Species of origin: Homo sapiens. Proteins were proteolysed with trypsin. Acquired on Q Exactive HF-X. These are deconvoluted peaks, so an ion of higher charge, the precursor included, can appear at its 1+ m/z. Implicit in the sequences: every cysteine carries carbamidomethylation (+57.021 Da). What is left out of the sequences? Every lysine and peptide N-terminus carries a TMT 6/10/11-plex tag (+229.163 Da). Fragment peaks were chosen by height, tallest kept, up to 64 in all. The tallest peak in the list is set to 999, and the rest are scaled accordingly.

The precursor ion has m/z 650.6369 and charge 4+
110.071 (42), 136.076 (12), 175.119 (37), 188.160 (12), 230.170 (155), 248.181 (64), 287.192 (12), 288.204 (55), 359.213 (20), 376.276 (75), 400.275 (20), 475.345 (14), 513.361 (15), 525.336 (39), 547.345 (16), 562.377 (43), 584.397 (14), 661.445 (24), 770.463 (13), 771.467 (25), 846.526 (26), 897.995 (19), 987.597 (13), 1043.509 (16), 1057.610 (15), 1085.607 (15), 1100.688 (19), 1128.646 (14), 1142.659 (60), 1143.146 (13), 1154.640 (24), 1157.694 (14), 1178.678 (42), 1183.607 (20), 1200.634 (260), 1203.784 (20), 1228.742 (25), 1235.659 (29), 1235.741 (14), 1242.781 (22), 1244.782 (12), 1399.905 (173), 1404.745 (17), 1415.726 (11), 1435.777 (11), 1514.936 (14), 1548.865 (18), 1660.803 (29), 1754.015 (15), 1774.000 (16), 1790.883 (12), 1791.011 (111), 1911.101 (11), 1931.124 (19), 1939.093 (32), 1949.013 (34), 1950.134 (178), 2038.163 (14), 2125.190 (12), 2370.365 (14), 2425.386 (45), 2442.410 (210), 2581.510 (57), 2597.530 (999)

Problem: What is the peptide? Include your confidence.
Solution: GRVPFNGQDPVKGQVSVK
Conf.: 0.99

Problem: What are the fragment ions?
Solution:
- 230.170: tag ion
- 287.192: b1
- 376.276: y1
- 475.345: y2
- 525.336: b3-NH3
- 562.377: y3
- 661.445: y4
- 846.526: y6
- 1057.610: a8
- 1085.607: b8
- 1183.607: b9-NH3
- 1200.634: b9
- 1203.784: y7
- 1399.905: y9
- 1514.936: y10
- 1754.015: b12
- 1911.101: a14
- 1939.093: b14
- 2038.163: b15
- 2125.190: b16